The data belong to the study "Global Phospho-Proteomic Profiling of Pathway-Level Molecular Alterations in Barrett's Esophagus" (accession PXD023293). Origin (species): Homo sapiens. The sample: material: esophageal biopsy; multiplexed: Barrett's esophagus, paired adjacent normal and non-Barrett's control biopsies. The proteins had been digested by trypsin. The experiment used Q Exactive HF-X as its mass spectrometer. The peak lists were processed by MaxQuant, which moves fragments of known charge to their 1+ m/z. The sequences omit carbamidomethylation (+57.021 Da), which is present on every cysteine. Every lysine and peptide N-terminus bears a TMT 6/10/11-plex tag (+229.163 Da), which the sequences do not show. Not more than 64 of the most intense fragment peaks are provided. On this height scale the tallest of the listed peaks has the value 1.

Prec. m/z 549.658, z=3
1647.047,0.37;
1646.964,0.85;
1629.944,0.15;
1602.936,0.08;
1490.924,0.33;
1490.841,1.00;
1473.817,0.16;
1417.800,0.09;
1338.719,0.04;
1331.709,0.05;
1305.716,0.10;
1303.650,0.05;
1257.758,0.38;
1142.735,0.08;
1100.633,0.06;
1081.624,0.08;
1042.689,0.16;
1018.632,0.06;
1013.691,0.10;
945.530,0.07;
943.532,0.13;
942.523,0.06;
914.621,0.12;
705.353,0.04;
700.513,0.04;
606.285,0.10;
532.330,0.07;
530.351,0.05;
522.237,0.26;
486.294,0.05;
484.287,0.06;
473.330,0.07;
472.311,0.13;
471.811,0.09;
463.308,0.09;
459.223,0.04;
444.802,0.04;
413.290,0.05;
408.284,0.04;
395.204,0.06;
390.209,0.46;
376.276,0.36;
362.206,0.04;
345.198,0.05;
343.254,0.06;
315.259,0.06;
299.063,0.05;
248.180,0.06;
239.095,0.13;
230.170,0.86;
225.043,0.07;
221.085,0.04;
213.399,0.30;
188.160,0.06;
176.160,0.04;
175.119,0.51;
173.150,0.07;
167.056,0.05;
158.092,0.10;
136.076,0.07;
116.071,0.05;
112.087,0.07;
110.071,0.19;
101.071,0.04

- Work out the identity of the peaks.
  y1 +R at 175.119, y3 +TN at 390.209, y5 +TD at 606.285, y6 +V at 705.353, b1 +L at 343.254, b2 +K at 700.513, b4++ +NQ at 471.811, b6 +VT at 1142.735, b7 +D at 1257.758, y1-NH3 at 158.092, a1 at 315.259, precursor at 1646.964, immonium Q at 101.071, immonium R-NH3 at 112.087, whole tag at 230.170

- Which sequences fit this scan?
  LKNQVTDTNR
Est. probability: 99%
Alternatives: none